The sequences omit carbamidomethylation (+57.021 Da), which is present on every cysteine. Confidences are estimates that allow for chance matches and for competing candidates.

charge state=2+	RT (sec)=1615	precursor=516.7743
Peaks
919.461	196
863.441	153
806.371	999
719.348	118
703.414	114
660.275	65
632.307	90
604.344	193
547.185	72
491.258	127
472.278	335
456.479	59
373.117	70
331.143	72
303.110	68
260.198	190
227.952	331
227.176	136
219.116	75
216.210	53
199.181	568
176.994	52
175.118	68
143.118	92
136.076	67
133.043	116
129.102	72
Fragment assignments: 129.102 y(1)-H2O | 133.043 imm. C(cam) | 199.181 a(2) | 227.176 b(2) | 260.198 y(2) | 373.117 int. CPD | 472.278 y(4) | 632.307 y(5) | 719.348 y(6) | 806.371 y(7) | 919.461 y(8)
Match: ILSSCPDIK
Reliability: 99%
Alternative assignments: none
Modified residues: only the fixed ones | Calculated mass: 1031.5321 Da | Bonds covered: 6 of 8 | Residues whose order the peaks leave open: P6-D7, I8-K9
Apparently also in the isolation window: AVCVLTGASR [z=2] - 175.118 y(1) | 331.143 b(3) | 491.258 y(5) | 604.344 y(6) | 703.414 y(7) | 863.441 y(8)

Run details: The study's record names Mus musculus and Heterocephalus glaber. Sample details: extract: in-gel tryptic digest. The proteins were cleaved with trypsin. Instrument = Orbitrap Exploris 480; fragmentation = HCD.